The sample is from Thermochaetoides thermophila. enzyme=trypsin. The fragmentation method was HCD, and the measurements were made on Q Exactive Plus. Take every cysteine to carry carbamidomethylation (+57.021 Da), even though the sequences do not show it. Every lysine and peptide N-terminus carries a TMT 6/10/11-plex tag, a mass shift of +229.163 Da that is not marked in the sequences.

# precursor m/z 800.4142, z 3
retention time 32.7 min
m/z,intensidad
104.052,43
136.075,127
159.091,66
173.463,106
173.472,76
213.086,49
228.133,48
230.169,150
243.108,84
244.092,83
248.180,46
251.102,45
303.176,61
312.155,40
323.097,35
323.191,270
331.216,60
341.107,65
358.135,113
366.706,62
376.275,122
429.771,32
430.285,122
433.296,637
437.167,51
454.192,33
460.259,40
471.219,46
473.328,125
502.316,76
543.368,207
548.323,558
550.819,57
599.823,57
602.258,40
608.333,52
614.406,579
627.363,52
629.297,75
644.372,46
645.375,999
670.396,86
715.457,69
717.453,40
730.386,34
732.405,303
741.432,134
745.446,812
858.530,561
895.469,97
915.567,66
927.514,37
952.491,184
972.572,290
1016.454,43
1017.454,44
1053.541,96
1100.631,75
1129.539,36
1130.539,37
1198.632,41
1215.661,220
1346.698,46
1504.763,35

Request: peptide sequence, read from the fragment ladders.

Charge 3+ and m/z 800.4142 put the neutral mass of the precursor at 2398.221 Da.

Starting from water plus a proton (19.018), the y series reads from the C-terminus:
y1 376.275: +357.257 = K(+229.16)
y2 433.296: +57.021 = G
y3 548.323: +115.027 = tentatively D
y4 645.375: +97.052 = P
y5 732.405: +87.030 = S
y6 895.469: +163.064 = Y
y7 952.491: +57.022 = G
y8 1053.541: +101.050 = T
Last y -> MH+ (whole peptide): 1345.69 = a gap that this step does not resolve

The b series goes from the N-terminus, and its starting value is a proton (1.007):
b1 331.216: +330.209 = T with the terminal +229.16
b2 430.285: +99.069 = V
b3 543.368: +113.083 = L/I
b4 614.406: +71.038 = A
b5 745.446: +131.040 = M
b6 858.530: +113.084 = L/I
b7 972.572: +114.042 = N
b8 1100.631: +128.059 = Q
b9 1215.661: +115.030 = D
b10 1346.698: +131.037 = M
b12 1504.763: +158.065 = a mass that would fit A + S, or G + T

That gives TVLAMLNQDMTGYSP(115.027 Da)GK; these steps do not settle the rest. L is written for L/I.

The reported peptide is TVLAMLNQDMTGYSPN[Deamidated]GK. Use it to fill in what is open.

N[Deamidated] accounts for the 115.027 gap (calc. 115.027).
The peptide's calculated mass is 2398.228 Da.

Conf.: confident
Marked peaks:
  376.275 y1
  433.296 y2
  548.323 y3
  645.375 y4
  323.191 y4 2+
  732.405 y5
  366.706 y5 2+
  895.469 y6
  952.491 y7
  1053.541 y8
  331.216 b1
  430.285 b2
  543.368 b3
  614.406 b4
  745.446 b5
  858.530 b6
  972.572 b7
  1100.631 b8
  1215.661 b9
  1346.698 b10
  1504.763 b12
  627.363 y4-H2O
  1198.632 b9-NH3
  717.453 a5
  213.086 internal PN[Deamidated]
  228.133 internal LN
  243.108 internal NQ
  244.092 internal QD
  251.102 internal YS
  358.135 internal NQD
  471.219 internal LNQD
  104.052 immonium M
  136.075 immonium Y
  230.169 cleaved tag